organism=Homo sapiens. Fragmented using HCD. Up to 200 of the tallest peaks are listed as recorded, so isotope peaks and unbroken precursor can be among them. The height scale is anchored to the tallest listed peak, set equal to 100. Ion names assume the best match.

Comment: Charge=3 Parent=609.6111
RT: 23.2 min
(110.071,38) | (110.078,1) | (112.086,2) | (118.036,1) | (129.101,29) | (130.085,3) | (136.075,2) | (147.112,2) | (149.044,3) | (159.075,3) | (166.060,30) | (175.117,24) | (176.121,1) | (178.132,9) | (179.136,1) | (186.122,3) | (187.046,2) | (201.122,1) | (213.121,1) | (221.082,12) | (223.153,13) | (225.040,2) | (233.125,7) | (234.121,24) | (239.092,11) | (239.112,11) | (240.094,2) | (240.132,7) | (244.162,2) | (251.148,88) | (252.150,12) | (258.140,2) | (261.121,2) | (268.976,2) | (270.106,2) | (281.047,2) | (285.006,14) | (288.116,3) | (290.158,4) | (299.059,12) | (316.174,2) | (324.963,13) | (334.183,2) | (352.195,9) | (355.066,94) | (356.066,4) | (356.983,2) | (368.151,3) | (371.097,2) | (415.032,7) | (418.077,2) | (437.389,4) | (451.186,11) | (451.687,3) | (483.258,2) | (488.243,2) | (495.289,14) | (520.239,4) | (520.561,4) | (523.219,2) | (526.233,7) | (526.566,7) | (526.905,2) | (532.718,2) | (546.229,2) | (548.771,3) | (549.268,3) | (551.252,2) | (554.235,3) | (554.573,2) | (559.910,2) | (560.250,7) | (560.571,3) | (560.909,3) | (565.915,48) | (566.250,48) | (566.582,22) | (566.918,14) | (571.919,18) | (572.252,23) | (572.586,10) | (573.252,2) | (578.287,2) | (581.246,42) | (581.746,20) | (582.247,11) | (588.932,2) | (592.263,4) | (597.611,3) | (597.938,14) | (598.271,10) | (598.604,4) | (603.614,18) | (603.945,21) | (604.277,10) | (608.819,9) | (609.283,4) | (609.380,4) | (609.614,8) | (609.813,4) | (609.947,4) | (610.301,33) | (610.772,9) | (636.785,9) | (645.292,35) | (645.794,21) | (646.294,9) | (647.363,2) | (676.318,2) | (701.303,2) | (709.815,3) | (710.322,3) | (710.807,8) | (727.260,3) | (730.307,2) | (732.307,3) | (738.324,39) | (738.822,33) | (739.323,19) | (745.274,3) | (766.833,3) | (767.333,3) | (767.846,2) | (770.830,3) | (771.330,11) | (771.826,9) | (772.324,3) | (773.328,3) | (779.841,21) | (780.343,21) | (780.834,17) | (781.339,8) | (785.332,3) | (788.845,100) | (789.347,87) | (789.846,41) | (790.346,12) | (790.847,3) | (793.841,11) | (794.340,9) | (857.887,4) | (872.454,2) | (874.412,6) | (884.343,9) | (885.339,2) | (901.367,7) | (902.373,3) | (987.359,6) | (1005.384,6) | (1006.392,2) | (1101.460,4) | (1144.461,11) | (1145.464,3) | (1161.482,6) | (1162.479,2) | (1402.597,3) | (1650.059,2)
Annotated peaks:
175.117 y1+ +R
1161.482 y9+
645.292 y10++ +K
738.324 y12++ +GE
788.845 y13++ +T
251.148 b2+ +IH
352.195 b3+ +T
779.841 y13-H2O++
334.183 b3-H2O+
709.815 b12-NH3++
223.153 a2+
603.614 prec-H2O+++
110.071 immonium H
112.086 immonium R-NH3
136.075 immonium Y
176.121 y1+ M+1
252.150 b2+ M+1
603.945 prec-H2O+++ M+1
604.277 prec-H2O+++ M+2
645.794 y10++ M+1
646.294 y10++ M+2
710.322 b12-NH3++ M+1
738.822 y12++ M+1
739.323 y12++ M+2
780.343 y13-H2O++ M+1
789.347 y13++ M+1
789.846 y13++ M+2
790.346 y13++ M+3
1162.479 y9+ M+1
Best match: IHTGEKPYHC[Carbamidomethyl]PDC[Carbamidomethyl]GR, 40%
Observed mass: 1825.811 Da